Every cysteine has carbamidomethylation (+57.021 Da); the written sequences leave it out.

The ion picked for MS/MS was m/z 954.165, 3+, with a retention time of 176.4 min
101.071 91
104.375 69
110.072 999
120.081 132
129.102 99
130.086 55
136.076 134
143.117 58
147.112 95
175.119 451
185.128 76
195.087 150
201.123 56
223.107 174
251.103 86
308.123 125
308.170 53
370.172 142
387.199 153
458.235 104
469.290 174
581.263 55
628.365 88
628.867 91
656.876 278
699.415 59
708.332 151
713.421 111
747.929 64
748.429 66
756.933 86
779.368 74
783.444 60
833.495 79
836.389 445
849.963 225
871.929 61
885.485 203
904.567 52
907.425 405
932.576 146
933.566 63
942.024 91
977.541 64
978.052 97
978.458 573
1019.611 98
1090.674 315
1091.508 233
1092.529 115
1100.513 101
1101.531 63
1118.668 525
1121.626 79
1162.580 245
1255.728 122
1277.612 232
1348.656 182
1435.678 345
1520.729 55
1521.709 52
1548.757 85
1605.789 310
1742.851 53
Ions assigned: y1 +R = 175.119, y3 +PD = 387.199, y4 +A = 458.235, y6 +SY = 708.332, y7 +A = 779.368, y8 +G = 836.389, y9 +A = 907.425, y10 +A = 978.458, y12 +AL = 1162.580, y13 +D = 1277.612, y14 +A = 1348.656, y15 +S = 1435.678, y16 +L = 1548.757, y17 +G = 1605.789, y18 +H = 1742.851, y18++ = 871.929, b2 +IA = 185.128, b4 +QR = 469.290, b8 = 833.495, b9 +V = 932.576, b10 +S = 1019.611, b11 +V = 1118.668, b12 +H = 1255.728, b12++ = 628.365, b13++ +G = 656.876, b14++ +L = 713.421, b15++ +S = 756.933, b17++ +AD = 849.963, b18++ +A = 885.485, b19++ +L = 942.024, b20++ +A = 977.541, y3-NH3 = 370.172, b15-H2O++ = 747.929, b15-NH3++ = 748.429, b16-H2O++ = 783.444, a9 = 904.567, a11 = 1090.674, internal HG = 195.087, internal LS = 201.123, internal SY-CO = 223.107, internal SY = 251.103, internal HGL = 308.170, Q immonium = 101.071, H immonium = 110.072, Y immonium = 136.076, b12++ 13C = 628.867, b20++ 13C = 978.052
Proposed sequence: IAQRPGPLVSVHGLSADALAAGASYAPDR, probability 0.90
Modifications: none
Formula: C125H202N38O39
Calculated monoisotopic mass: 2859.4991 Da
Organism: Bordetella bronchiseptica
Measured neutral mass: 2859.473 Da
Order taken from the database: I1-A2, Q3-R4, P5-L8, S24-Y25, P27-D28

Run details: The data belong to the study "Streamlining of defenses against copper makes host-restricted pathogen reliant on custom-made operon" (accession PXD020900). Organism(s): Bordetella bronchiseptica. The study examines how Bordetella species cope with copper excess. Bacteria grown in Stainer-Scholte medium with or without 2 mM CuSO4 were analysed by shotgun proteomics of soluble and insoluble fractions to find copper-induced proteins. enzyme=trypsin. The instrument in this experiment was Q Exactive.